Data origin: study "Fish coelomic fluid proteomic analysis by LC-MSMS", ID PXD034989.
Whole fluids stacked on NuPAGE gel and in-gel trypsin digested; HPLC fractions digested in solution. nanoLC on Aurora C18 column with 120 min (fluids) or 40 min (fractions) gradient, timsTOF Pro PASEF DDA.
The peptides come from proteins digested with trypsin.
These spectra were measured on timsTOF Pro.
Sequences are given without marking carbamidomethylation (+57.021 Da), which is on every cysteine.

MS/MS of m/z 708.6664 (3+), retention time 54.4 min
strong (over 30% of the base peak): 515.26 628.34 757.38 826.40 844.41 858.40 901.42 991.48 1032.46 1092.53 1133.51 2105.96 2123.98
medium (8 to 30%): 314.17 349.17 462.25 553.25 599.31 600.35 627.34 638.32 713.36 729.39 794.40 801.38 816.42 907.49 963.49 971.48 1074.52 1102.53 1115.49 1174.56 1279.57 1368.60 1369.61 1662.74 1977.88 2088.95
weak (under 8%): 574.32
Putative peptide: RAETGLESFTMGMNHLSDK (secure, 99%)
Modified residues: none | Chemical formula: C88H142N26O31S2 | Monoisotopic mass: 2122.9776 Da | Matched intensity: 78% | Backbone bonds with an ion: 12 of 18 | From protein: Cathepsin propeptide inhibitor domain-containing protein (A0A674F6M3) | Location: 49-67 | Measured neutral mass: 2122.977 Da
Peak identities: y3 +SDK 349.17 | y4 +L 462.25 | y5 +H 599.31 | y6 +N 713.36 | y8 +GM 901.42 | y9 +M 1032.46 | y10 +T 1133.51 | b5 515.26 | b6 +L 628.34 | b7 +E 757.38 | b8 +S 844.41 | b9 +F 991.48 | b10 +T 1092.53 | b15 1662.74 | b18 +LSD 1977.88 | y10-H2O 1115.49 | b8-H2O 826.40 | b10-H2O 1074.52 | a6 600.35 | a7 729.39 | a8 816.42 | a9 963.49 | precursor 2123.98
Further peaks fit a co-eluting peptide: ELAMLGYGTM(ox)VSK/2 at m/z 708.35, with b3 314.17 | y6 638.32 | y7 801.38 | y8 858.40 | y9 971.48 | y10 1102.53